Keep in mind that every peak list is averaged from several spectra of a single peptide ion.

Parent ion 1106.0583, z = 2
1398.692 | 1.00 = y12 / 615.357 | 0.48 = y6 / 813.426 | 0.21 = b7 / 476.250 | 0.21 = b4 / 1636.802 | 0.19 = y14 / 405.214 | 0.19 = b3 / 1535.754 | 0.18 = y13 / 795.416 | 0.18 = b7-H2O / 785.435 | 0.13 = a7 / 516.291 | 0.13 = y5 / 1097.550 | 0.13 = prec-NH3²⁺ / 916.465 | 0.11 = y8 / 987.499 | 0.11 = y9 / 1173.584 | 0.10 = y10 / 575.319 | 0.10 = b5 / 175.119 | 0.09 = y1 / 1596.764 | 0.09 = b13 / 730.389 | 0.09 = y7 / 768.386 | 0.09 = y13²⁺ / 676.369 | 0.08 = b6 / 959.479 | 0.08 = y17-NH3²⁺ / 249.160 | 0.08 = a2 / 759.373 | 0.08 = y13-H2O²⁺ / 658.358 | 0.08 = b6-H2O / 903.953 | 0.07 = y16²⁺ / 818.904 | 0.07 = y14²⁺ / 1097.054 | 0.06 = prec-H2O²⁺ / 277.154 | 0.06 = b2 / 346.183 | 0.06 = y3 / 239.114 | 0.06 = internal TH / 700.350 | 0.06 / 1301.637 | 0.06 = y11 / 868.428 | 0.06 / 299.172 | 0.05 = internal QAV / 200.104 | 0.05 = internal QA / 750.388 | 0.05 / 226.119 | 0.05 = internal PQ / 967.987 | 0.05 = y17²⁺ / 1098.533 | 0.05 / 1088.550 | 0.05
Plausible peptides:
#1 YLQAVTHPQWAWDVGLNGR, 0.99
Calculated monoisotopic mass: 2210.1021 Da

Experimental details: The sample analysed here came from Escherichia coli. Peptide fragmentation: HCD.